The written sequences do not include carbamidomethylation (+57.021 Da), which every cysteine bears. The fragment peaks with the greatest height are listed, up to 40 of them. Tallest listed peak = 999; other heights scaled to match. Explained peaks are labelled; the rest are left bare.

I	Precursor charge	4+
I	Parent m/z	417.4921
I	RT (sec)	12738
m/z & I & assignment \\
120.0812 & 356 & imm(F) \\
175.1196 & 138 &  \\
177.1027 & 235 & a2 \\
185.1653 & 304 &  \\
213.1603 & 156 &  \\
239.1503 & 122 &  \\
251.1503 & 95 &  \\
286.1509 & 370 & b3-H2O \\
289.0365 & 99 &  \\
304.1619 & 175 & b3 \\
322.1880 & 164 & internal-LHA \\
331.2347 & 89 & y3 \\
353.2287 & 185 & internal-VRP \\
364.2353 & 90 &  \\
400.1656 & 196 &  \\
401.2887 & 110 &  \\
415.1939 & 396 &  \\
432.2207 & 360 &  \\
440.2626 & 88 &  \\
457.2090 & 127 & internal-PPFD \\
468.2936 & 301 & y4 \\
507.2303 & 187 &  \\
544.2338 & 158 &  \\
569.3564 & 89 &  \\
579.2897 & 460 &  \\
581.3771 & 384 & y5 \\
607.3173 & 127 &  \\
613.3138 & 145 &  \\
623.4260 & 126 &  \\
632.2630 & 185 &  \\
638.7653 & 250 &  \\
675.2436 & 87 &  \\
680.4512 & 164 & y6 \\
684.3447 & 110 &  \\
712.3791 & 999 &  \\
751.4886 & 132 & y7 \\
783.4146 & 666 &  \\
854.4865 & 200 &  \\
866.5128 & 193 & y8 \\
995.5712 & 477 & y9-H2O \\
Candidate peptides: {"GFVRPPFDAVLHALK": "very high"}
Theoretical neutral mass: 1665.9355 Da
Intensity explained: 36%
Observed mass: 1665.939 Da

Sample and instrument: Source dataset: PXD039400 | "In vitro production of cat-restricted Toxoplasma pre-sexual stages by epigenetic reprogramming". The study's record names Homo sapiens and Toxoplasma gondii RH. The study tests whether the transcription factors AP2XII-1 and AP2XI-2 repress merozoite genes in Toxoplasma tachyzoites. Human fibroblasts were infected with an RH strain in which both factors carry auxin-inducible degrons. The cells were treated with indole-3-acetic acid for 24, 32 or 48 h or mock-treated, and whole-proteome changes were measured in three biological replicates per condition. Recorded for this sample: strain: RH AP2XII-1 mAID / AP2XI-2 mAID; material: infected human foreskin fibroblast cells; genotype: AP2XII-1 and AP2XI-2 conditional double knockdown (auxin-inducible degron); treatment: indole-3-acetic acid (AP2 depletion); time: 48 h; medium: DMEM with 10% fetal bovine serum. Digestion of the proteins employed trypsin. Spectrometer: Q Exactive HF.